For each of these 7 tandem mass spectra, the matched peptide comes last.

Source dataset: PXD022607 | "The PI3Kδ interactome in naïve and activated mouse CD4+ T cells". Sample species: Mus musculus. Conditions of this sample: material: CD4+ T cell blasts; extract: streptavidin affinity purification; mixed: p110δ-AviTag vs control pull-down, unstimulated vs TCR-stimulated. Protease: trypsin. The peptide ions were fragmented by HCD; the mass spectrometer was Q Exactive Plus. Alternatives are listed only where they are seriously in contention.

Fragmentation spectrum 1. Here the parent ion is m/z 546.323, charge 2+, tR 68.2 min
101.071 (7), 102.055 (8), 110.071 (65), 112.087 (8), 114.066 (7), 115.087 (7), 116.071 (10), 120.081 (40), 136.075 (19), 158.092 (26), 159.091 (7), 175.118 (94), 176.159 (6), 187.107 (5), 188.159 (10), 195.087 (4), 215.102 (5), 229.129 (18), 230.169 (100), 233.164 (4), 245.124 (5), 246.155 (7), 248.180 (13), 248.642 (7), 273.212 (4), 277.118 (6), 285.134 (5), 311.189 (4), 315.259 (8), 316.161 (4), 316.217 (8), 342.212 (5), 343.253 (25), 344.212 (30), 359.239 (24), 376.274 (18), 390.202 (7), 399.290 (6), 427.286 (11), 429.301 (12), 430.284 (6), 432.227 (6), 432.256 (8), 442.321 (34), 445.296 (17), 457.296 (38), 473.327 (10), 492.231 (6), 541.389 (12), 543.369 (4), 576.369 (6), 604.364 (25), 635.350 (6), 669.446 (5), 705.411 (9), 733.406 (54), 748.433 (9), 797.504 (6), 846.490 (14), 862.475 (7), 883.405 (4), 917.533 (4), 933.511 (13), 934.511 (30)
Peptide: (tmt)-NLFELAR (near certain, 99%)
Annotated peaks:
101.071 7 unassigned
102.055 8 imm E
110.071 65 unassigned
112.087 8 imm R-17
114.066 7 unassigned
115.087 7 unassigned
116.071 10 unassigned
120.081 40 imm F
136.075 19 unassigned
158.092 26 y(1)-17
159.091 7 unassigned
175.118 94 y(1)
176.159 6 unassigned
187.107 5 unassigned
188.159 10 unassigned
195.087 4 unassigned
215.102 5 unassigned
229.129 18 y(2)-17
230.169 100 whole tag
233.164 4 unassigned
245.124 5 unassigned
246.155 7 y(2)
248.180 13 unassigned
248.642 7 unassigned
273.212 4 unassigned
277.118 6 int(FE)
285.134 5 unassigned
311.189 4 unassigned
315.259 8 unassigned
316.161 4 unassigned
316.217 8 a(1)
342.212 5 y(3)-17
343.253 25 unassigned
344.212 30 b(1)
359.239 24 y(3)
376.274 18 unassigned
390.202 7 int(LFE)
399.290 6 unassigned
427.286 11 unassigned
429.301 12 a(2)
430.284 6 unassigned
432.227 6 unassigned
432.256 8 unassigned
442.321 34 unassigned
445.296 17 unassigned
457.296 38 b(2)
473.327 10 unassigned
492.231 6 unassigned
541.389 12 unassigned
543.369 4 unassigned
576.369 6 a(3)
604.364 25 b(3)
635.350 6 y(5)
669.446 5 unassigned
705.411 9 a(4)
733.406 54 b(4)
748.433 9 y(6)
797.504 6 unassigned
846.490 14 b(5)
862.475 7 unassigned
883.405 4 unassigned
917.533 4 b(6)
933.511 13 unassigned
934.511 30 unassigned

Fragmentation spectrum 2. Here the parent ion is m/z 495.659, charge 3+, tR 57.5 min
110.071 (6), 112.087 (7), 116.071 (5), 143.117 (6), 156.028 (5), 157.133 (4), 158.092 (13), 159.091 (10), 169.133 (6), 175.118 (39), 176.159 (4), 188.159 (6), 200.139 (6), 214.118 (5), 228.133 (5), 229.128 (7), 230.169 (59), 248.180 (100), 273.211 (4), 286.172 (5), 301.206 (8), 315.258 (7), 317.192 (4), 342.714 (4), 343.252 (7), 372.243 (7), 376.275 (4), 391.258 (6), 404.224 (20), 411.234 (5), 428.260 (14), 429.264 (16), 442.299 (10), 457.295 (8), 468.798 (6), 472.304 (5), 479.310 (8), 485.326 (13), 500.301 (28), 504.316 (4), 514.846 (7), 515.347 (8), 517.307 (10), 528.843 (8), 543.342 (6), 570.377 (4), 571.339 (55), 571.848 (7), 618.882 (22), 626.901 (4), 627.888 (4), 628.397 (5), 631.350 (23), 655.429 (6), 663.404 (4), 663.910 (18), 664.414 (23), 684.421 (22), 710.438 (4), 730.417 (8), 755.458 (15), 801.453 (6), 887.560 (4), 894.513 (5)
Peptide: (tmt)-AALLGAGGLK(tmt)R (very likely, 90%)
Annotated peaks:
110.071 6 unassigned
112.087 7 imm R-17
116.071 5 unassigned
143.117 6 unassigned
156.028 5 unassigned
157.133 4 unassigned
158.092 13 y(1)-17
159.091 10 unassigned
169.133 6 unassigned
175.118 39 y(1)
176.159 4 unassigned
188.159 6 unassigned
200.139 6 unassigned
214.118 5 unassigned
228.133 5 unassigned
229.128 7 unassigned
230.169 59 whole tag
248.180 100 unassigned
273.211 4 a(1)
286.172 5 unassigned
301.206 8 b(1)
315.258 7 unassigned
317.192 4 unassigned
342.714 4 unassigned
343.252 7 unassigned
372.243 7 b(2)
376.275 4 unassigned
391.258 6 unassigned
404.224 20 unassigned
411.234 5 unassigned
428.260 14 unassigned
429.264 16 unassigned
442.299 10 unassigned
457.295 8 unassigned
468.798 6 unassigned
472.304 5 unassigned
479.310 8 unassigned
485.326 13 b(3)
500.301 28 unassigned
504.316 4 unassigned
514.846 7 unassigned
515.347 8 y(2)-17
517.307 10 unassigned
528.843 8 unassigned
543.342 6 unassigned
570.377 4 unassigned
571.339 55 unassigned
571.848 7 unassigned
618.882 22 unassigned
626.901 4 unassigned
627.888 4 unassigned
628.397 5 unassigned
631.350 23 unassigned
655.429 6 b(5)
663.404 4 unassigned
663.910 18 unassigned
664.414 23 unassigned
684.421 22 unassigned
710.438 4 unassigned
730.417 8 unassigned
755.458 15 unassigned
801.453 6 unassigned
887.560 4 y(7)
894.513 5 unassigned

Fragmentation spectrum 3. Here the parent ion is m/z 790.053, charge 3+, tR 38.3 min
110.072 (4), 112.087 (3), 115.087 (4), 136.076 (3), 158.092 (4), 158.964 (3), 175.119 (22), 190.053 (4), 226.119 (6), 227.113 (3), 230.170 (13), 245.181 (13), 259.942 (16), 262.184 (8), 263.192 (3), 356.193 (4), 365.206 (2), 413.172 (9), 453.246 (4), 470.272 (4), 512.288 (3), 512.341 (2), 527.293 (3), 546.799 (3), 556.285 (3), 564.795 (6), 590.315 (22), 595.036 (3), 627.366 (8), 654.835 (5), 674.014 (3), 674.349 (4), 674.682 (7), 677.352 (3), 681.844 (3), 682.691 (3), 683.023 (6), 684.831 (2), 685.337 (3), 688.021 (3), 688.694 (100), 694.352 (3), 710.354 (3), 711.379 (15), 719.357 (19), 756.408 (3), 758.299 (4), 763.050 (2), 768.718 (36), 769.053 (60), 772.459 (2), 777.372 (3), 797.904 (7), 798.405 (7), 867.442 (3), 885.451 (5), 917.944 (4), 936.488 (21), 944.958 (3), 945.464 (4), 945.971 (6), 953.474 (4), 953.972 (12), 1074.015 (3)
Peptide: (ac)-M(ox)DPGK(tmt)DEESRPQPSGPPTR (very likely, 90%)
Annotated peaks:
110.072 4 unassigned
112.087 3 imm R-17
115.087 4 unassigned
136.076 3 unassigned
158.092 4 y(1)-17
158.964 3 unassigned
175.119 22 y(1)
190.053 4 b(1)
226.119 6 unassigned
227.113 3 unassigned
230.170 13 whole tag
245.181 13 unassigned
259.942 16 unassigned
262.184 8 unassigned
263.192 3 unassigned
356.193 4 y(7)^2
365.206 2 unassigned
413.172 9 unassigned
453.246 4 y(4)-17
470.272 4 y(4)
512.288 3 unassigned
512.341 2 int(PGK(tmt))
527.293 3 y(5)
546.799 3 y(10)^2
556.285 3 unassigned
564.795 6 unassigned
590.315 22 y(11)^2
595.036 3 unassigned
627.366 8 int(DPGK(tmt))
654.835 5 y(12)^2
674.014 3 unassigned
674.349 4 unassigned
674.682 7 unassigned
677.352 3 unassigned
681.844 3 unassigned
682.691 3 unassigned
683.023 6 unassigned
684.831 2 unassigned
685.337 3 unassigned
688.021 3 unassigned
688.694 100 y(17)^3
694.352 3 y(7)-17
710.354 3 y(13)-18^2
711.379 15 y(7)
719.357 19 y(13)^2
756.408 3 int(PGK(tmt)DE)
758.299 4 unassigned
763.050 2 unassigned
768.718 36 precursor-64^3
769.053 60 precursor-64^3 M+1
772.459 2 unassigned
777.372 3 unassigned
797.904 7 unassigned
798.405 7 b(5)-18
867.442 3 b(6)-64
885.451 5 int(PGK(tmt)DEE)
917.944 4 unassigned
936.488 21 y(9)
944.958 3 unassigned
945.464 4 unassigned
945.971 6 unassigned
953.474 4 unassigned
953.972 12 unassigned
1074.015 3 unassigned

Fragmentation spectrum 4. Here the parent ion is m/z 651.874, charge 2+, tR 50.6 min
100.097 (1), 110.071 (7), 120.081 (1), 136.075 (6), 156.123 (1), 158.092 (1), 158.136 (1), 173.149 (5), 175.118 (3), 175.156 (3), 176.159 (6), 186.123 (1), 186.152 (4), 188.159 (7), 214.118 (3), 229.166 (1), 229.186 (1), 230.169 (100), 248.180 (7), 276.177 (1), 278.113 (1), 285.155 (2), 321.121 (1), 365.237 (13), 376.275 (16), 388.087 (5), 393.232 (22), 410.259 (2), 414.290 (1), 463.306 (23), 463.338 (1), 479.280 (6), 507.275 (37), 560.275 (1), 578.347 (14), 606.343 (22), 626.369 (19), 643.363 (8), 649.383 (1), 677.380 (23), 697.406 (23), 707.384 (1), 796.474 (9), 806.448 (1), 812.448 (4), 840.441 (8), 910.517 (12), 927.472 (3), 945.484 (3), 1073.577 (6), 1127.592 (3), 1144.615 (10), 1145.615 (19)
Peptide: (tmt)-YNVAYSK(tmt) (near certain, 99%)
Annotated peaks:
100.097 1 unassigned
110.071 7 unassigned
120.081 1 unassigned
136.075 6 imm Y
156.123 1 unassigned
158.092 1 unassigned
158.136 1 unassigned
173.149 5 unassigned
175.118 3 unassigned
175.156 3 unassigned
176.159 6 unassigned
186.123 1 int(NV-28)
186.152 4 unassigned
188.159 7 unassigned
214.118 3 int(NV)
229.166 1 unassigned
229.186 1 unassigned
230.169 100 whole tag
248.180 7 unassigned
276.177 1 unassigned
278.113 1 unassigned
285.155 2 int(NVA)
321.121 1 unassigned
365.237 13 a(1)
376.275 16 y(1)
388.087 5 unassigned
393.232 22 b(1)
410.259 2 unassigned
414.290 1 unassigned
463.306 23 y(2)
463.338 1 unassigned
479.280 6 a(2)
507.275 37 b(2)
560.275 1 unassigned
578.347 14 a(3)
606.343 22 b(3)
626.369 19 y(3)
643.363 8 precursor-17^2
649.383 1 a(4)
677.380 23 b(4)
697.406 23 y(4)
707.384 1 unassigned
796.474 9 y(5)
806.448 1 unassigned
812.448 4 a(5)
840.441 8 b(5)
910.517 12 y(6)
927.472 3 b(6)
945.484 3 unassigned
1073.577 6 unassigned
1127.592 3 unassigned
1144.615 10 unassigned
1145.615 19 unassigned

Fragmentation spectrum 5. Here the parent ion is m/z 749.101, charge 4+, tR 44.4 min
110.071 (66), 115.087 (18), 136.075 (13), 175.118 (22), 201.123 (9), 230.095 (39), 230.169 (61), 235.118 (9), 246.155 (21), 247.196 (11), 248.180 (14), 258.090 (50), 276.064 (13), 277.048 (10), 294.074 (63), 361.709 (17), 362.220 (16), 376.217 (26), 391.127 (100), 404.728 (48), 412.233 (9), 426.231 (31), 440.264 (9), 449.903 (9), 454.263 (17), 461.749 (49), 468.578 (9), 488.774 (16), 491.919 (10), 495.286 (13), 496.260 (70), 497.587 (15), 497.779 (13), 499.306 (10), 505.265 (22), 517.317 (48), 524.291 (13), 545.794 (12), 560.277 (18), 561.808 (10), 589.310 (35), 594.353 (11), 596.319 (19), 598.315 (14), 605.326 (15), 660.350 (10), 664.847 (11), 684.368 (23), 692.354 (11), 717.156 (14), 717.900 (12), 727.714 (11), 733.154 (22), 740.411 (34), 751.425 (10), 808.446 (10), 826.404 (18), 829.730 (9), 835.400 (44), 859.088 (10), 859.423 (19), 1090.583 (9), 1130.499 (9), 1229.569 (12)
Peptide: (tmt)-VSTPHGVSAGSHGSVEDAEERGQVPC(cam)D (very likely, 90%)
Annotated peaks:
110.071 66 imm H
115.087 18 unassigned
136.075 13 unassigned
175.118 22 unassigned
201.123 9 unassigned
230.095 39 int(PC(cam)-28)
230.169 61 whole tag
235.118 9 int(PH)
246.155 21 unassigned
247.196 11 unassigned
248.180 14 unassigned
258.090 50 int(PC(cam))
276.064 13 y(2)-18
277.048 10 unassigned
294.074 63 y(2)
361.709 17 unassigned
362.220 16 unassigned
376.217 26 b(5)^2
391.127 100 y(3)
404.728 48 b(6)^2
412.233 9 unassigned
426.231 31 unassigned
440.264 9 unassigned
449.903 9 unassigned
454.263 17 b(7)^2
461.749 49 unassigned
468.578 9 b(13)^3
488.774 16 b(8)-18^2
491.919 10 unassigned
495.286 13 unassigned
496.260 70 unassigned
497.587 15 b(14)^3
497.779 13 b(8)^2
499.306 10 b(3)-18
505.265 22 unassigned
517.317 48 b(3)
524.291 13 b(9)-18^2
545.794 12 unassigned
560.277 18 unassigned
561.808 10 b(10)^2
589.310 35 unassigned
594.353 11 unassigned
596.319 19 b(11)-18^2
598.315 14 unassigned
605.326 15 b(11)^2
660.350 10 unassigned
664.847 11 b(12)-18^2
684.368 23 unassigned
692.354 11 unassigned
717.156 14 unassigned
717.900 12 unassigned
727.714 11 unassigned
733.154 22 unassigned
740.411 34 unassigned
751.425 10 b(5)
808.446 10 b(6)
826.404 18 unassigned
829.730 9 unassigned
835.400 44 b(23)^3
859.088 10 unassigned
859.423 19 unassigned
1090.583 9 unassigned
1130.499 9 unassigned
1229.569 12 unassigned

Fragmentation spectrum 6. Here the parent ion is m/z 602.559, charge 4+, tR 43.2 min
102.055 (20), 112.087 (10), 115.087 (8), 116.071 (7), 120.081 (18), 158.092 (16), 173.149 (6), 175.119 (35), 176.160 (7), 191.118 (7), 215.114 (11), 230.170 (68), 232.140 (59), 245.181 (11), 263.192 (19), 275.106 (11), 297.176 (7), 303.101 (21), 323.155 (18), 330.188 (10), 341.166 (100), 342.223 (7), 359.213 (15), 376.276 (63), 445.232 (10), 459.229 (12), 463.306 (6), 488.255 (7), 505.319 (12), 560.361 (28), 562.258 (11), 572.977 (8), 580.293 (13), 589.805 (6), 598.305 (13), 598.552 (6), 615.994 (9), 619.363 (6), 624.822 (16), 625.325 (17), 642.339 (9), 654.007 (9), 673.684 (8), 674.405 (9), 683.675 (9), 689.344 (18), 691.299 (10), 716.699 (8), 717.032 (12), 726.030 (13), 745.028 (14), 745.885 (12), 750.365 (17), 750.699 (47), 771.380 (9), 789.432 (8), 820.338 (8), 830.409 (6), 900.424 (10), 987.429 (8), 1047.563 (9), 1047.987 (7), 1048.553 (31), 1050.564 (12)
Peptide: (tmt)-EGSREELEAK(tmt)EENSEGR (near certain, 99%)
Annotated peaks:
102.055 20 imm E
112.087 10 imm R-17
115.087 8 unassigned
116.071 7 unassigned
120.081 18 unassigned
158.092 16 y(1)-17
173.149 6 unassigned
175.119 35 y(1)
176.160 7 unassigned
191.118 7 unassigned
215.114 11 y(2)-17
230.170 68 whole tag
232.140 59 y(2)
245.181 11 unassigned
263.192 19 unassigned
275.106 11 unassigned
297.176 7 unassigned
303.101 21 unassigned
323.155 18 unassigned
330.188 10 b(4)^2
341.166 100 unassigned
342.223 7 unassigned
359.213 15 b(1)
376.276 63 unassigned
445.232 10 unassigned
459.229 12 b(6)^2
463.306 6 unassigned
488.255 7 unassigned
505.319 12 unassigned
560.361 28 unassigned
562.258 11 y(5)
572.977 8 b(11)^3
580.293 13 b(8)^2
589.805 6 unassigned
598.305 13 precursor-17^4
598.552 6 precursor-17^4 M+1
615.994 9 b(12)^3
619.363 6 unassigned
624.822 16 y(9)^2
625.325 17 y(9)^2 M+1
642.339 9 b(4)-17
654.007 9 b(13)^3
673.684 8 unassigned
674.405 9 unassigned
683.675 9 y(16)^3
689.344 18 y(10)^2
691.299 10 y(6)
716.699 8 unassigned
717.032 12 unassigned
726.030 13 b(15)^3
745.028 14 unassigned
745.885 12 y(11)^2
750.365 17 unassigned
750.699 47 unassigned
771.380 9 b(5)-17
789.432 8 unassigned
820.338 8 y(7)
830.409 6 unassigned
900.424 10 b(6)-17
987.429 8 unassigned
1047.563 9 unassigned
1047.987 7 unassigned
1048.553 31 unassigned
1050.564 12 unassigned

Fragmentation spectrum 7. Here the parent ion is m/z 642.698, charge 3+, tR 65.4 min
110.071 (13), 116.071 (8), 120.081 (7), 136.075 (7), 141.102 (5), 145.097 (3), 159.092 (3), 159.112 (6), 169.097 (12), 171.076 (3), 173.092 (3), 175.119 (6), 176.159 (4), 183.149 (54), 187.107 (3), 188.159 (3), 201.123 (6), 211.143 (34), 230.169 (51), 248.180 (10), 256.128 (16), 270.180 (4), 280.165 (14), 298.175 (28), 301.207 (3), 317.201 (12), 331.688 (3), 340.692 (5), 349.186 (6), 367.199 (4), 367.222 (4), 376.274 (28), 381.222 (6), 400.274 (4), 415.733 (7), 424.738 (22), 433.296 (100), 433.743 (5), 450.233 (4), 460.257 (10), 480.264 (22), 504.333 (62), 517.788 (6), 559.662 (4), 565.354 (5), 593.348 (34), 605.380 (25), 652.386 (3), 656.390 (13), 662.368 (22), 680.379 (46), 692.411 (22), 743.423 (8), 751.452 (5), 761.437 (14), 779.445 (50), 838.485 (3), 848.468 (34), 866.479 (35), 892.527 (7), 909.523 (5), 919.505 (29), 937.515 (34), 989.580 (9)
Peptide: (tmt)-SYLSVSAPLSSTAGK(tmt) (near certain, 99%)
Annotated peaks:
110.071 13 unassigned
116.071 8 unassigned
120.081 7 unassigned
136.075 7 imm Y
141.102 5 int(AP-28)
145.097 3 int(TA-28)
159.092 3 unassigned
159.112 6 int(SV-28)
169.097 12 int(AP)
171.076 3 unassigned
173.092 3 int(TA)
175.119 6 unassigned
176.159 4 unassigned
183.149 54 int(PL-28)
187.107 3 int(SV)
188.159 3 unassigned
201.123 6 int(LS)
211.143 34 int(PL)
230.169 51 whole tag
248.180 10 unassigned
256.128 16 int(SAP)
270.180 4 unassigned
280.165 14 int(PLS-18)
298.175 28 int(PLS)
301.207 3 unassigned
317.201 12 b(1)
331.688 3 unassigned
340.692 5 unassigned
349.186 6 unassigned
367.199 4 unassigned
367.222 4 unassigned
376.274 28 y(1)
381.222 6 y(6)-18^2
400.274 4 unassigned
415.733 7 unassigned
424.738 22 unassigned
433.296 100 y(2)
433.743 5 unassigned
450.233 4 unassigned
460.257 10 unassigned
480.264 22 b(2)
504.333 62 y(3)
517.788 6 unassigned
559.662 4 unassigned
565.354 5 a(3)
593.348 34 b(3)
605.380 25 y(4)
652.386 3 a(4)
656.390 13 unassigned
662.368 22 b(4)-18
680.379 46 b(4)
692.411 22 y(5)
743.423 8 unassigned
751.452 5 a(5)
761.437 14 b(5)-18
779.445 50 b(5)
838.485 3 a(6)
848.468 34 b(6)-18
866.479 35 b(6)
892.527 7 y(7)
909.523 5 a(7)
919.505 29 b(7)-18
937.515 34 b(7)
989.580 9 y(8)